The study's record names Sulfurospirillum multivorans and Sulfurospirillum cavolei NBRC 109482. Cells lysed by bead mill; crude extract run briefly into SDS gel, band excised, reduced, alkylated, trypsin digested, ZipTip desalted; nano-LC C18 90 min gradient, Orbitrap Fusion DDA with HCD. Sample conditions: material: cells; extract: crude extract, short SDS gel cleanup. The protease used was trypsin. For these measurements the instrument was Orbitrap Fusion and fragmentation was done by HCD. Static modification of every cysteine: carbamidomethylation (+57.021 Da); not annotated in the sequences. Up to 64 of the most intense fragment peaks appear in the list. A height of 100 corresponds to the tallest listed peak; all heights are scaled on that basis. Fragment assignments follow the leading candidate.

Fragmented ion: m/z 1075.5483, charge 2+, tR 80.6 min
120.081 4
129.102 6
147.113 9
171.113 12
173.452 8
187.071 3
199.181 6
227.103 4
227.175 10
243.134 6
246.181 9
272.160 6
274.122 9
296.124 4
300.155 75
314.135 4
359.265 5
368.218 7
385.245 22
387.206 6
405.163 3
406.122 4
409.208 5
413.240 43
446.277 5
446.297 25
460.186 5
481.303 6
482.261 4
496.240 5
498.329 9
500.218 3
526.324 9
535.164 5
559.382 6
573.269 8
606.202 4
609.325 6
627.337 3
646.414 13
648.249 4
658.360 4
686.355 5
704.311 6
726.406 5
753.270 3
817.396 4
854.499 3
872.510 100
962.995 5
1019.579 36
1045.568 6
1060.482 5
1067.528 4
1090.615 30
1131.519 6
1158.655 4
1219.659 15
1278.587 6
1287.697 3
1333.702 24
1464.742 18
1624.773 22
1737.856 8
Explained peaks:
m/z 120.081: immonium F
m/z 129.102: y1-H2O
m/z 147.113: y1
m/z 171.113: b2
m/z 187.071: internal-GE
m/z 199.181: internal-IL-CO
m/z 227.103: internal-PE
m/z 227.175: internal-IL
m/z 243.134: internal-EI
m/z 246.181: y2
m/z 272.160: a3
m/z 274.122: internal-LC
m/z 296.124: internal-PES-H2O
m/z 300.155: b3
m/z 314.135: internal-PES
m/z 359.265: y3
m/z 385.245: a4
m/z 387.206: internal-ILC
m/z 405.163: internal-LCM
m/z 406.122: internal-CMN
m/z 413.240: b4
m/z 446.297: y4
m/z 498.329: a5
m/z 526.324: b5
m/z 535.164: internal-CMNE
m/z 559.382: y5
m/z 627.337: internal-PESISL
m/z 646.414: y6
m/z 658.360: a6
m/z 686.355: b6
m/z 817.396: b7
m/z 854.499: y8-H2O
m/z 872.510: y8
m/z 1019.579: y9
m/z 1060.482: b9
m/z 1090.615: y10
m/z 1131.519: b10
m/z 1219.659: y11
m/z 1278.587: b11
m/z 1333.702: y12
m/z 1464.742: y13
m/z 1624.773: y14
m/z 1737.856: y15
ID: IGEILCMNEAFPESISLVK - high, 99%
Calculated monoisotopic mass: 2149.0799 Da
Precursor error: +1.0 ppm
Cleavages seen: 16 of 18
Species: Sulfurospirillum multivorans
Precursor neutral mass: 2149.082 Da
Order not fixed by the main ion series: I1-G2, P12-E13